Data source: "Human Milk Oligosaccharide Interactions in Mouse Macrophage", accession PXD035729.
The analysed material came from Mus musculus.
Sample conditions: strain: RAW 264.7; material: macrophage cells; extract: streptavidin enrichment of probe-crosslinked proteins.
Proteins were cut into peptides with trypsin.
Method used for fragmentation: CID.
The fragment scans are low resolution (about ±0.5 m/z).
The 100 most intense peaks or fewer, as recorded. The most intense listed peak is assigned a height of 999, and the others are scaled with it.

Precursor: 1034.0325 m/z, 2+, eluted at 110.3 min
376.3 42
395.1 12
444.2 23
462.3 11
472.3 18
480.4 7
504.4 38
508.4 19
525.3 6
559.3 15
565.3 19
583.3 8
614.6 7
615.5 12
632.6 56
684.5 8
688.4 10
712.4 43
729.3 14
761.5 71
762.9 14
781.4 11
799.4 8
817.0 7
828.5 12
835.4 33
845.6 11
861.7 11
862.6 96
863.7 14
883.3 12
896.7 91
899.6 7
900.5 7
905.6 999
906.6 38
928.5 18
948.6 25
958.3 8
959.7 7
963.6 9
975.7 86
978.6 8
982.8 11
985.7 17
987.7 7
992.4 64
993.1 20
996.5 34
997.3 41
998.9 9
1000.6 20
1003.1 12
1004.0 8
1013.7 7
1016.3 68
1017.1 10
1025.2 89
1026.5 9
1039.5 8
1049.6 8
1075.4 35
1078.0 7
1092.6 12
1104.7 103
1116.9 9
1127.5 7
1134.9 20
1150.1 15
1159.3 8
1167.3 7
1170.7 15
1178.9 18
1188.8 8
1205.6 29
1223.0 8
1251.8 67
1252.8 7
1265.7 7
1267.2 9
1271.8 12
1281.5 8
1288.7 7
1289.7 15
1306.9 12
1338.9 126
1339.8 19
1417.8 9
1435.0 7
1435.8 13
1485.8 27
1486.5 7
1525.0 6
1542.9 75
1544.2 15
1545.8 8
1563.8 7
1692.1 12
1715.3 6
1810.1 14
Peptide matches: {"QEPGLGFSFELTEQQK(tmt)": 0.99}
Modifications: a TMT 6/10/11-plex tag on K16
Formula: C90[13C]4H144N21[15N]O30
Matched intensity: 66%
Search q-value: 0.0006
Species: Mus musculus
Fragment matches:
y14²⁺: 905.6
y9: 1338.9
y7: 1104.7
y5: 862.6
y14-H2O²⁺: 896.7
p-H2O²⁺: 1025.2
y6: 975.7
y11: 1542.9
y4: 761.5
y8: 1251.8
y3: 632.6
b7-NH3: 712.4
y1: 376.3
y2: 504.4
b10-NH3: 1075.4
b11: 1205.6
y10: 1485.8
y9 isotope: 1339.8
y5 isotope: 863.7
y8 isotope: 1252.8